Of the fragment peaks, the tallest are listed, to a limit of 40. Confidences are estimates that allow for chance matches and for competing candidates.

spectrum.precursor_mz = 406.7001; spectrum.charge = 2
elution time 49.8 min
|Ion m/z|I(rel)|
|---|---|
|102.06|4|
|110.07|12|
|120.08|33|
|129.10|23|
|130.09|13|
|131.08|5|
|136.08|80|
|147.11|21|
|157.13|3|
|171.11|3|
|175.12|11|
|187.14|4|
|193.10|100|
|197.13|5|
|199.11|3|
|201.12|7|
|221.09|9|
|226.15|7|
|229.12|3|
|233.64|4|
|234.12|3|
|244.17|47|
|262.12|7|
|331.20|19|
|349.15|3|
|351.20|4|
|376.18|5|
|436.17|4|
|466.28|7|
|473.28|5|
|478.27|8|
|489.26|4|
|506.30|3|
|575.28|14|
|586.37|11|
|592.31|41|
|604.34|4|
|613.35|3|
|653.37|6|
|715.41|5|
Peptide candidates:
#1 GYNFSPK (high, 99%)
Precursor mass error: -1.0 ppm | Share of listed intensity explained: 78% | From protein: Glutathione hydrolase 1 proenzyme (Ggt1, Q60928) | Taxon: Mus musculus
Annotation:
* 147.11 = y1
* 244.17 = y2
* 331.20 = y3
* 478.27 = y4
* 592.31 = y5
* 221.09 = b2
* 129.10 = y1-H2O
* 130.09 = y1-NH3
* 226.15 = y2-H2O
* 575.28 = y5-NH3
* 193.10 = a2
* 234.12 = int(NF-CO)
* 262.12 = int(NF)
* 349.15 = int(NFS)
* 120.08 = imm. F
* 136.08 = imm. Y

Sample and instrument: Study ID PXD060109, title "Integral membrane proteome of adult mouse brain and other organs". The sample is from Mus musculus. Experimental condition: genotype: wild type; material: spleen; extract: integral membrane fraction (carbonate-extracted); time: adult. The proteins were cleaved with trypsin.